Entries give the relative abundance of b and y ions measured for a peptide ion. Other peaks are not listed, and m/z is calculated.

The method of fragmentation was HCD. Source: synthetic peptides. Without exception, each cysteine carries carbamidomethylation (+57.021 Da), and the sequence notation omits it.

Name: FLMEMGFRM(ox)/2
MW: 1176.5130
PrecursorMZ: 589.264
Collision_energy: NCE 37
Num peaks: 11
166.053 292 y1
261.160 999 b2
322.154 49 y2
392.200 73 b3
469.223 73 y3
521.243 49 b4
526.244 536 y4
657.285 682 y5
786.327 609 y6
917.368 828 y7
1030.452 97 y8

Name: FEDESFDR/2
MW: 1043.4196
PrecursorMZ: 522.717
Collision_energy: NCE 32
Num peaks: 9
175.119 170 y1
277.118 230 b2
290.146 30 y2
392.145 80 b3
437.214 70 y3
524.246 280 y4
653.289 260 y5
768.316 999 y6
897.358 310 y7

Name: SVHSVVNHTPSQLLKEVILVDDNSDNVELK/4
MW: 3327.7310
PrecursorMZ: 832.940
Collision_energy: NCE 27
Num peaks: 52
147.113 123 y1
187.108 56 b2
260.197 191 y2
324.167 191 b3
389.239 191 y3
411.199 56 b4
430.722 247 b8²⁺
459.730 67 y8²⁺
481.246 674 b9²⁺
488.308 56 y4
510.267 56 b5
586.316 45 b16³⁺
602.351 112 y5
609.336 79 b6
619.339 180 b17³⁺
624.291 79 y11²⁺
637.318 101 b12²⁺
657.034 191 b18³⁺
680.833 79 y12²⁺
693.860 281 b13²⁺
694.728 168 b19³⁺
717.378 191 y6
723.378 79 b7
727.751 146 b20³⁺
750.402 225 b14²⁺
766.094 79 b21³⁺
804.410 326 y7
814.449 34 b15²⁺
842.450 22 b23³⁺
860.437 79 b8
878.971 157 b16²⁺
915.478 45 y16²⁺
918.453 281 y8
928.505 337 b17²⁺
961.485 180 b9
972.020 56 y17²⁺
980.840 34 b27³⁺
985.047 337 b18²⁺
1002.531 45 y27³⁺
1023.854 22 b28³⁺
1033.480 337 y9
1041.589 281 b19²⁺
1061.549 22 b29³⁺
1091.123 112 b20²⁺
1148.507 999 y10
1148.637 34 b21²⁺
1184.634 303 y21²⁺
1247.575 483 y11
1273.628 22 b12
1360.659 292 y12
1473.743 79 y13
1499.797 45 b14

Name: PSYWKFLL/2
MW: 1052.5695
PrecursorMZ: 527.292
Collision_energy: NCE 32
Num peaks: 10
132.102 999 y1
185.092 969 b2
245.186 629 y2
348.155 470 b3
405.203 290 b6²⁺
461.745 260 b7²⁺
520.349 480 y4
662.330 320 b5
809.398 330 b6
956.524 549 y7

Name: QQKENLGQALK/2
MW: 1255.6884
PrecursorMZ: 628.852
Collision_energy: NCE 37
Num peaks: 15
147.113 999 y1
257.124 490 b2
260.197 519 y2
331.234 440 y3
399.709 30 b7²⁺
459.293 90 y4
500.793 120 y9²⁺
514.262 50 b4
516.314 669 y5
629.398 200 y6
741.389 120 b6
743.441 440 y7
798.410 100 b7
872.484 589 y8
1000.579 490 y9

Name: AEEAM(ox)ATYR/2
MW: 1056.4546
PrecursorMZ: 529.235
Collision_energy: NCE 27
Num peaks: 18
175.119 80 y1
201.087 999 b2
329.155 70 y5²⁺
330.130 240 b3
338.182 170 y2
364.673 70 y6²⁺
401.167 110 b4
429.195 130 y7²⁺
439.230 240 y3
493.716 70 y8²⁺
510.267 460 y4
548.202 50 b5
619.239 20 b6
657.302 410 y5
720.287 10 b7
728.340 609 y6
857.382 969 y7
986.425 20 y8

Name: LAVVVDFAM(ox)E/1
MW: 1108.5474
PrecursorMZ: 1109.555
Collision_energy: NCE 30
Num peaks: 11
185.128 270 b2
284.197 999 b3
295.096 629 y2
366.133 330 y3
383.265 749 b4
482.334 110 b5
513.201 120 y4
597.361 230 b6
727.297 70 y6
744.429 70 b7
815.466 100 b8

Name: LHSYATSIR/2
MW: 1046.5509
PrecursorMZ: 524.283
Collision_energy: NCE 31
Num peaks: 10
175.119 60 y1
251.150 559 b2
338.182 70 b3
375.235 10 y3
467.741 410 y8²⁺
476.283 30 y4
547.320 90 y5
710.383 250 y6
797.415 999 y7
934.474 20 y8

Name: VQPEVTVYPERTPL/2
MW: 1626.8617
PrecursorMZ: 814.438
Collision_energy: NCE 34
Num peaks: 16
228.134 390 b2
229.155 130 y2
330.202 20 y3
438.235 10 y7²⁺
486.303 120 y4
553.298 20 b5
615.346 30 y5
654.346 20 b6
700.875 60 y12²⁺
712.399 869 y6
875.462 969 y7
974.531 360 y8
1075.578 729 y9
1174.647 390 y10
1303.689 130 y11
1400.742 999 y12

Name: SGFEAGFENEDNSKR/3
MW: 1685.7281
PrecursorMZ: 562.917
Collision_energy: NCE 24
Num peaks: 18
145.061 60 b2
175.119 20 y1
292.129 150 b3
421.172 80 b4
431.704 30 y7²⁺
492.209 60 b5
496.226 50 y8²⁺
504.289 20 y4
569.760 90 y9²⁺
598.271 679 y10²⁺
619.316 30 y5
633.789 999 y11²⁺
698.310 779 y12²⁺
748.358 10 y6
771.845 230 y13²⁺
800.355 120 y14²⁺
862.401 40 y7
991.444 20 y8

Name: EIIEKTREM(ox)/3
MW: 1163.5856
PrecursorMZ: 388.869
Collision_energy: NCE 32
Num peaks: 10
166.053 230 y1
243.134 220 b2
295.096 30 y2
340.673 270 y5²⁺
405.195 300 y6²⁺
451.197 220 y3
461.737 260 y7²⁺
552.245 999 y4
680.340 829 y5
809.382 539 y6

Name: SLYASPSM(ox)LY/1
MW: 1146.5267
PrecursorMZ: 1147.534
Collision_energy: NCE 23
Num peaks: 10
442.201 10 y3
522.256 30 b5
619.309 20 b6
626.285 999 y5
706.341 30 b7
713.317 360 y6
784.355 130 y7
853.376 100 b8
947.418 140 y8
966.460 280 b9